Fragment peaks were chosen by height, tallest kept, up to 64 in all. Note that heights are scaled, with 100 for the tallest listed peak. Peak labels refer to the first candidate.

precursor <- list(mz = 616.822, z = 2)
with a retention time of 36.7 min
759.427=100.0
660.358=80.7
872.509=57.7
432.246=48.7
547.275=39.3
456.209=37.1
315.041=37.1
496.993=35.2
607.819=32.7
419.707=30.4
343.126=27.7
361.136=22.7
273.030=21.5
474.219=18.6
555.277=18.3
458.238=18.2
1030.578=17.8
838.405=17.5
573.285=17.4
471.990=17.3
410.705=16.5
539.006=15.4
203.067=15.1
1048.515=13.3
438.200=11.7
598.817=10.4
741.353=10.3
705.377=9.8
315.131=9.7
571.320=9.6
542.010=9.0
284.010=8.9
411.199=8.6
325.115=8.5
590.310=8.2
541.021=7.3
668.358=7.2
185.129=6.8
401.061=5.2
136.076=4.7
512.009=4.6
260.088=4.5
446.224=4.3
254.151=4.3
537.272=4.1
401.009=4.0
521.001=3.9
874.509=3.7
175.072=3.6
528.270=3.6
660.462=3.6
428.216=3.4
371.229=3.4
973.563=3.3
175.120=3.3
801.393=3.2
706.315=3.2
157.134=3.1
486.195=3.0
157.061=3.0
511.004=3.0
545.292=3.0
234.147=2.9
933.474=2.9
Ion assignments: 234.15 (y2 +SK) | 432.25 (y4 +PT) | 547.28 (y5 +D) | 660.36 (y6 +L) | 759.43 (y7 +V) | 872.51 (y8 +L) | 973.56 (y9 +T) | 1030.58 (y10 +G) | 203.07 (b2 +SD) | 260.09 (b3 +G) | 361.14 (b4 +T) | 474.22 (b5 +L) | 573.29 (b6 +V) | 801.39 (b8 +LD) | 343.13 (b4-H2O) | 456.21 (b5-H2O) | 555.28 (b6-H2O) | 668.36 (b7-H2O) | 175.07 (a2) | 446.22 (a5) | 545.29 (a6) | 607.82 (precursor-H2O 2+) | 371.23 (GTLV internal)
Peptide call: SDGTLVLDPTSK
ID confidence: 99%
Other contenders: none found
PTMs: none | Elemental formula: C52H89N13O21 | Calculated monoisotopic mass: 1231.6296 Da | Matched intensity: 58% | Bond coverage: 8 of 11 | Protein's organism: Homo sapiens | Order not shown by the fragments: S1-D2, P9-T10, S11-K12

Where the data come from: The sample was prepared from Homo sapiens. The spectra were recorded with HCD fragmentation.